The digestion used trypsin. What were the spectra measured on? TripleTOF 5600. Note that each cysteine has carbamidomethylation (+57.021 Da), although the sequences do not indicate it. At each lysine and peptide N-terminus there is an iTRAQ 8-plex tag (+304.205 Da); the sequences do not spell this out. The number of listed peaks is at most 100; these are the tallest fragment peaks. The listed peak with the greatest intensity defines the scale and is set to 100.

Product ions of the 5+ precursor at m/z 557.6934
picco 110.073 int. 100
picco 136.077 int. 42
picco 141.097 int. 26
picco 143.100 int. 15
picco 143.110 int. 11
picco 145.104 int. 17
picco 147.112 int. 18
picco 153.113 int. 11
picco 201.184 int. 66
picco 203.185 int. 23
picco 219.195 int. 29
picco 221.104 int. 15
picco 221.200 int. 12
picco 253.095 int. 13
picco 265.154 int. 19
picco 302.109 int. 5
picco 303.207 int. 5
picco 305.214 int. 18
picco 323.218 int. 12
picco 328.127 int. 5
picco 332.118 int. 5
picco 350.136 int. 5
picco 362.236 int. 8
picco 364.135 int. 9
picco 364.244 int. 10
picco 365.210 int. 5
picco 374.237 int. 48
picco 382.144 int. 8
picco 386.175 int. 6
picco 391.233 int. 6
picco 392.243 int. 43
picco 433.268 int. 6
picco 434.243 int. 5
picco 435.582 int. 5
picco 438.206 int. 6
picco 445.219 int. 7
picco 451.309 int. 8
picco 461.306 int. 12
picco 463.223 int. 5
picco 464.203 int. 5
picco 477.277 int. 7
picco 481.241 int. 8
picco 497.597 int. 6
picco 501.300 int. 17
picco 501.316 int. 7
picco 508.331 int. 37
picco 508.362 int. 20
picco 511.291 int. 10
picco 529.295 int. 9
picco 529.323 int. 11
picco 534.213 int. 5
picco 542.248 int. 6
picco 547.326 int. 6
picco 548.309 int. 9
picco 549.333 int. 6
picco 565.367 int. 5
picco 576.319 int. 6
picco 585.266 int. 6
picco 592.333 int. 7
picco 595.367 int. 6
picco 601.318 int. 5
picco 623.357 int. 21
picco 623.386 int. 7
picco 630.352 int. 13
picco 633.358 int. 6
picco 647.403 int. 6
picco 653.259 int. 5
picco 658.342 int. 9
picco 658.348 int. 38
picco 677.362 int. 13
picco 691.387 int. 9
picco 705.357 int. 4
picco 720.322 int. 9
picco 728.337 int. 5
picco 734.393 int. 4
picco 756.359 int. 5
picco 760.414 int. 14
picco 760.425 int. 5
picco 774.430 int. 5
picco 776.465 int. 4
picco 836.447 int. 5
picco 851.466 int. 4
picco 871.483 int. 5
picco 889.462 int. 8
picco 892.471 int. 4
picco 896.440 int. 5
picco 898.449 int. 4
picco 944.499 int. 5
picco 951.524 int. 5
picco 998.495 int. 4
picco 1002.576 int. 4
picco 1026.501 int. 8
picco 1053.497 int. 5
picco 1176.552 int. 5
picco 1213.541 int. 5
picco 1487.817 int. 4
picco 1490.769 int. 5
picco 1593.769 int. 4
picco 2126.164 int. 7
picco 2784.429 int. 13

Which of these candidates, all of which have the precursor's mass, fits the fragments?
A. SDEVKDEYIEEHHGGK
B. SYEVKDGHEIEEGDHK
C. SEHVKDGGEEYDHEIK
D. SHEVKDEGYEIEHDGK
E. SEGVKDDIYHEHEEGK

D. Matched b and y ions by option: 3 for A, 3 for B, 5 for C, 10 for D and 2 for E.

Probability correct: 99%
Identified fragments: y1 +K (451.31), y2 +G (508.33), y3 +D (623.36), y4 +H (760.43), y5 +E (889.46), b1 +S (392.24), b2 +H (529.30), b2++ (265.15), b3 +E (658.35), b5++ +VK (595.37), b6+++ +D (435.58), b8 +EG (1490.77), b8+++ (497.60), b2-H2O (511.29), a1 (364.24), a2 (501.32), a3 (630.35), precursor (2784.43), int. VKD (647.40), int. KDEG (734.39), imm(H) (110.07), imm(Y) (136.08)